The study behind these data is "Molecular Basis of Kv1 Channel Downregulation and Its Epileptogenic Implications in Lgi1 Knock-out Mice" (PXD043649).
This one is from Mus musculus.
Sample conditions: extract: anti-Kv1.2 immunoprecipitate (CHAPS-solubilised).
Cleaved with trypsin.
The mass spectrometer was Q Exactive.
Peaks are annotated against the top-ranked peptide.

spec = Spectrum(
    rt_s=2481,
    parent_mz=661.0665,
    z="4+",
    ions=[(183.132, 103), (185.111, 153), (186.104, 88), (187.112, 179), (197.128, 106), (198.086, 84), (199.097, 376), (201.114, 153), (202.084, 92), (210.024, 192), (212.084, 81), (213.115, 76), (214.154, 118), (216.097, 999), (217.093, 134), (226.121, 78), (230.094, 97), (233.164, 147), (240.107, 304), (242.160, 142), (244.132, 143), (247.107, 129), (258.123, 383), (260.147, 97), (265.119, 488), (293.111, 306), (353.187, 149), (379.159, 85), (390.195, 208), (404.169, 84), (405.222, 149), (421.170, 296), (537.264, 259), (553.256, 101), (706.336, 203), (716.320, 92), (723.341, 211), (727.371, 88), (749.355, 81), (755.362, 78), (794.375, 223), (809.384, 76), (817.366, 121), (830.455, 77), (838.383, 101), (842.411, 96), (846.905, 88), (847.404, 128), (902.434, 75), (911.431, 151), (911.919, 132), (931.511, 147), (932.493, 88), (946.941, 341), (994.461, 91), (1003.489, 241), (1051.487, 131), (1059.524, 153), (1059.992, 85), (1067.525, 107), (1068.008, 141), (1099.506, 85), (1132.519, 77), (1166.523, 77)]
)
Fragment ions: 390.195: y3 | 537.264: y4 | 723.341: y5 | 794.375: y6 | 994.461: y8 | 1166.523: y9 | 846.905: y13²⁺ | 911.431: y14²⁺ | 946.941: y15²⁺ | 1003.489: y16²⁺ | 1067.525: y17²⁺ | 809.384: y19³⁺ | 216.097: b2 | 379.159: b3 | 749.355: b6 | 838.383: y13-NH3²⁺ | 902.434: y14-H2O²⁺ | 198.086: b2-H2O | 421.170: internal QYE | 847.404: y13²⁺ iso1
Match: SQYEQLAEQNRKD[Carbamidomethyl]AEAWFNEK
Certainty: 40%
Lower-ranked matches: SQYEQLAEQNRKDAE[Carbamidomethyl]AWFNEK (25%); SQYEQLAEQNRK[Carbamidomethyl]DAEAWFNEK (5%); something else (30%)
Neutral mass: 2640.237 Da